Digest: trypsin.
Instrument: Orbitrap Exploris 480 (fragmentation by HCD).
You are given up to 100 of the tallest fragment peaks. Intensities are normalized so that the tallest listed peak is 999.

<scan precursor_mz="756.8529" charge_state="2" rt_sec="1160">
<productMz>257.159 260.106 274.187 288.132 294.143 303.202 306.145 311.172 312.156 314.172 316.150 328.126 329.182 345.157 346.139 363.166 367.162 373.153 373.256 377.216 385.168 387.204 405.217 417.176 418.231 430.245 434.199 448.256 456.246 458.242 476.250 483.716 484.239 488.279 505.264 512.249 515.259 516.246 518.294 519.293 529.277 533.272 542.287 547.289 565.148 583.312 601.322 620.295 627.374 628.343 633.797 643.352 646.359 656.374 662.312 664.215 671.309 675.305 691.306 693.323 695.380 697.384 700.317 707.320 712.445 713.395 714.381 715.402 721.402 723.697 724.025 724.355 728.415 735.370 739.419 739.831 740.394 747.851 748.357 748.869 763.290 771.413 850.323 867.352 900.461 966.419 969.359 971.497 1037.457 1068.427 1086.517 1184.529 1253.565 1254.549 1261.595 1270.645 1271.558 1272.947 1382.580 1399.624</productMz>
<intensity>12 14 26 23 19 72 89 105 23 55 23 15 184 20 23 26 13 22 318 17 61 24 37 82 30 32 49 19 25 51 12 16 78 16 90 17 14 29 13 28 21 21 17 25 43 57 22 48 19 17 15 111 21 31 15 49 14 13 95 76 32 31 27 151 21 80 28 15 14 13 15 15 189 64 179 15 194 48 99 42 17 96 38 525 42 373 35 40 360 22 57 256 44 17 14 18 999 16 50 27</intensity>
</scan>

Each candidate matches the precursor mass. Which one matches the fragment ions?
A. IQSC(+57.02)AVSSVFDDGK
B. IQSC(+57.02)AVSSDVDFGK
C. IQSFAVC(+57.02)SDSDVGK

C, which is IQSFAVC(+57.02)SDSDVGK. For the b and y ions, the match counts are 5 for A, 5 for B and 17 for C.

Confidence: almost certain
Fragment assignments:
* 260.106 = int. VC(+57.02)
* 303.202 = y3
* 306.145 = int. SFA
* 311.172 = b3-18
* 312.156 = b3-17
* 329.182 = b3
* 345.157 = y7-18(2+)
* 363.166 = int. QSF
* 405.217 = int. SFAV
* 418.231 = y4
* 448.256 = a4
* 458.242 = b4-18
* 476.250 = b4
* 483.716 = y9(2+)
* 505.264 = y5
* 519.293 = a5
* 529.277 = b5-18
* 547.289 = b5
* 620.295 = y6
* 628.343 = b6-18
* 646.359 = b6
* 691.306 = y13-18(2+)
* 700.317 = y13(2+)
* 707.320 = y7
* 747.851 = p-18(2+)
* 850.323 = y8-17
* 867.352 = y8
* 966.419 = y9
* 1037.457 = y10
* 1184.529 = y11
* 1253.565 = y12-18
* 1254.549 = y12-17
* 1271.558 = y12
* 1382.580 = y13-17
* 1399.624 = y13
Apparently also in the isolation window: LEALDAEGAPGGSVAR/2 at m/z 756.89, with b3 314.172, b5 542.287, y7 643.352, y9 771.413, y10 900.461, y11 971.497, y12 1086.517, y14 1270.645